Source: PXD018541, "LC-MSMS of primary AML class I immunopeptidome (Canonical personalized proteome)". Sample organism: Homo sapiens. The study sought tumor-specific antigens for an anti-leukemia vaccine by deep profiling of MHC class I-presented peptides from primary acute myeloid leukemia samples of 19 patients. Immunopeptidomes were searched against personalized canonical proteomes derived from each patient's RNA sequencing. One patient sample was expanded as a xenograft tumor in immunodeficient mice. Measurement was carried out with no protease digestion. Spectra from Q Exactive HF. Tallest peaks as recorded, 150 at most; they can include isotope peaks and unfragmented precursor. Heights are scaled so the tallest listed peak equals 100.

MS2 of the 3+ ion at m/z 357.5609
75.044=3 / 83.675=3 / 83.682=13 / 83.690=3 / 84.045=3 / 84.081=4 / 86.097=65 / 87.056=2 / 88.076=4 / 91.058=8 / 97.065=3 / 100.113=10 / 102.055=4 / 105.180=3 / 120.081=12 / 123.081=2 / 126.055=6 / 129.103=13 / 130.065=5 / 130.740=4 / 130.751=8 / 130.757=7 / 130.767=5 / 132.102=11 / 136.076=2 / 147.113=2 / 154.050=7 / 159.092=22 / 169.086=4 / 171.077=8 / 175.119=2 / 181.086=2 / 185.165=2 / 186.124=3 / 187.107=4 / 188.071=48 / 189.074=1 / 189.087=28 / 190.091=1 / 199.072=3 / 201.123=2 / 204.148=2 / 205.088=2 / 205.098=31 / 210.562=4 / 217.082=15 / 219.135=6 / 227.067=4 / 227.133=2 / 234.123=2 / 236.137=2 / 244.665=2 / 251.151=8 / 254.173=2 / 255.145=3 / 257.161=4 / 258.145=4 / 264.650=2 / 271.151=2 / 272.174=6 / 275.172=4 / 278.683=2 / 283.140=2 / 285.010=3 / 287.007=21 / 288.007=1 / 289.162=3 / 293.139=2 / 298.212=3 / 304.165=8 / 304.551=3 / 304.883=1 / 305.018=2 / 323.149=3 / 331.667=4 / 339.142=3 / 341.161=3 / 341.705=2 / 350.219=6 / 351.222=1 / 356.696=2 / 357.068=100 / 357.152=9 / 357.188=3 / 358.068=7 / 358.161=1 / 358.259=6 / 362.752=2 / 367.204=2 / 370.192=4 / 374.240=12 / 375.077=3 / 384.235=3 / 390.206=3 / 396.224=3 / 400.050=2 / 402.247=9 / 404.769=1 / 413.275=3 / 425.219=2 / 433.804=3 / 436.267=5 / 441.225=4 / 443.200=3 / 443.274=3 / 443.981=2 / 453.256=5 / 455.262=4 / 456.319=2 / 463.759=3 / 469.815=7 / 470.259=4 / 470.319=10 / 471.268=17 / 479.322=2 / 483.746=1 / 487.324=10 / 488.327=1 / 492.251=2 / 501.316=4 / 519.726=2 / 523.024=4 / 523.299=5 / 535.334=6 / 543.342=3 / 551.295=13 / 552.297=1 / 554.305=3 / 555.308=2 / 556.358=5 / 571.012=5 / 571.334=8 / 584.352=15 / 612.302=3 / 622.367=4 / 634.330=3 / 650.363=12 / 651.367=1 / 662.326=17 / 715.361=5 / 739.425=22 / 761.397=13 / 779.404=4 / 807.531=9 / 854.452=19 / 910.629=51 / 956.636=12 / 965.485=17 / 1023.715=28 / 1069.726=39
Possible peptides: {"NRLSLLVQK": "99%"}
PTMs: none
Precursor mass error: +0.1 ppm
Share of listed intensity explained: 17%
Backbone bonds with an ion: 7 of 8
Organism: Homo sapiens
Neutral mass: 1069.661 Da
Matched peaks: Imm-Q-NH3 = 84.045 | Imm-K-NH3 = 84.081 | Imm-L/I = 86.097 | a1 = 87.056 | y1-H2O = 129.103 | y1 = 147.113 | b4-H2O++ = 227.133 | b4++ = 236.137 | y2-H2O = 257.161 | y2-NH3 = 258.145 | b2 = 271.151 | y2 = 275.172 | y3 = 374.240 | b3 = 384.235 | a4 = 443.274 | b4-H2O = 453.256 | y8-H2O++ = 469.815 | b4 = 471.268 | y4 = 487.324 | y4 iso1 = 488.327 | a5 = 556.358 | b5 = 584.352
Likely co-fragmented peptide: SEDGKIHVW, charge 3, m/z 357.51; its peaks: y1 = 205.098 | b2 = 217.082 | y2 = 304.165 | y3 = 441.225 | y4 = 554.305 | y6 = 739.425 | y7 = 854.452